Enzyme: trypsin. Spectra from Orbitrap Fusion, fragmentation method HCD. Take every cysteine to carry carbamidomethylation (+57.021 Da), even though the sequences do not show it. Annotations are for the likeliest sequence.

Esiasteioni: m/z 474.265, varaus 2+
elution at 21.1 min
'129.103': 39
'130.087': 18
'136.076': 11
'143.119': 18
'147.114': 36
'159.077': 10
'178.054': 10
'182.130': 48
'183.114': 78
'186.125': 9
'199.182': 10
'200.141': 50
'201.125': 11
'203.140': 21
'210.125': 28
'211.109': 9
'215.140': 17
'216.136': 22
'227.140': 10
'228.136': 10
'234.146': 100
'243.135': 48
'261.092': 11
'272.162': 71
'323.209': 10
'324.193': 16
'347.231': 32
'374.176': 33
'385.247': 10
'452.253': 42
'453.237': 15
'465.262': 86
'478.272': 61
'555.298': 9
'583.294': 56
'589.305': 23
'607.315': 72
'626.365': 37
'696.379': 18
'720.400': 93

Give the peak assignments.
- y1 +K, 147.114
- y2 +S, 234.146
- y3 +I, 347.231
- y4 +M, 478.272
- y5 +E, 607.315
- y6 +L, 720.400
- b2 +QV, 228.136
- y1-H2O, 129.103
- y1-NH3, 130.087
- y2-H2O, 216.136
- y5-H2O, 589.305
- b2-H2O, 210.125
- b2-NH3, 211.109
- b3-H2O, 323.209
- b3-NH3, 324.193
- b4-H2O, 452.253
- b4-NH3, 453.237
- b5-H2O, 583.294
- b6-H2O, 696.379
- a2, 200.141
- parent-H2O^2, 465.262
- IS-H2O internal, 183.114
- IS internal, 201.125
- LE-CO internal, 215.140
- LE internal, 243.135
- EM internal, 261.092
- LEM internal, 374.176

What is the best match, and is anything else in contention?
- QVLEMISK 0.99

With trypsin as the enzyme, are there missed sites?
No.

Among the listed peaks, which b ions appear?
b2.